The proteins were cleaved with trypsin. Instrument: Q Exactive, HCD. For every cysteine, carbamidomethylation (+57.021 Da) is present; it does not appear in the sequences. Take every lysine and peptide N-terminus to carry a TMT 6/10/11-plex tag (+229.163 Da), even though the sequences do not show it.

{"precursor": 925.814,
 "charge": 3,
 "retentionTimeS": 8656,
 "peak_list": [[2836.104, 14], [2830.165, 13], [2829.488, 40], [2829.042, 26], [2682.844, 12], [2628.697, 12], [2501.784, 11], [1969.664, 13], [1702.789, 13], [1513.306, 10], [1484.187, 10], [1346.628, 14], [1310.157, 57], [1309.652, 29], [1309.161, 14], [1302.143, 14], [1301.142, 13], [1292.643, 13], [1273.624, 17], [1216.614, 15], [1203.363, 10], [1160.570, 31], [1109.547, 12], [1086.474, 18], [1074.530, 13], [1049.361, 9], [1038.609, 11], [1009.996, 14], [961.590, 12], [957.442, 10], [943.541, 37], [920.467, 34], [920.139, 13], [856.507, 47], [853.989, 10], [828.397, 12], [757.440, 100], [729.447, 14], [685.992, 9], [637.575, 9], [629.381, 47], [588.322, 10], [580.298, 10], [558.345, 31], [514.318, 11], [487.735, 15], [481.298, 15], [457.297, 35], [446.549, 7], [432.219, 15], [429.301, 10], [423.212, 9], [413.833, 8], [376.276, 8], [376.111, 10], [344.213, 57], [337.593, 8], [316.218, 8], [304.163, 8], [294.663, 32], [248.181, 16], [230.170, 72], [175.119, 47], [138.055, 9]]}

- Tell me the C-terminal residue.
  That is arginine (R).

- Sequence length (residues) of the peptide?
  Number of residues: 21.

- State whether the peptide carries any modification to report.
  None.

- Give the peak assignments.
  y1 +R	175.12
y2 +E	304.16
y3 +Q	432.22
y4 +R	588.32
y4++	294.66
y6++ +QE	423.21
y7++ +E	487.74
y16++	1010.00
y18++ +AQ	1109.55
y20++ +IT	1216.61
b1 +N	344.21
b2 +I	457.30
b3 +T	558.35
b4 +A	629.38
b5 +Q	757.44
b6 +V	856.51
b7 +S	943.54
y6-NH3	828.40
y7-NH3	957.44
y8-NH3	1086.47
y10-NH3	1346.63
y13-NH3	1702.79
b8-H2O	1038.61
b20-NH3++	1292.64
a1	316.22
a2	429.30
a5	729.45
p-NH3+++	920.14
whole tag	230.17
p-NH3+++ M+1	920.47

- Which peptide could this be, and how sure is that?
  #1 NITAQVSIQNNLFEEQERQER	very strong

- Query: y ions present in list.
  y1, y2, y3, y4, y6, y7, y16, y18 and y20.

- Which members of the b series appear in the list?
  b1, b2, b3, b4, b5, b6 and b7.

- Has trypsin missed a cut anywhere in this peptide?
  1: after R18.

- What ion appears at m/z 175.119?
  The signal at m/z 175.119 corresponds to y1, namely the last residue (R), charge 1+.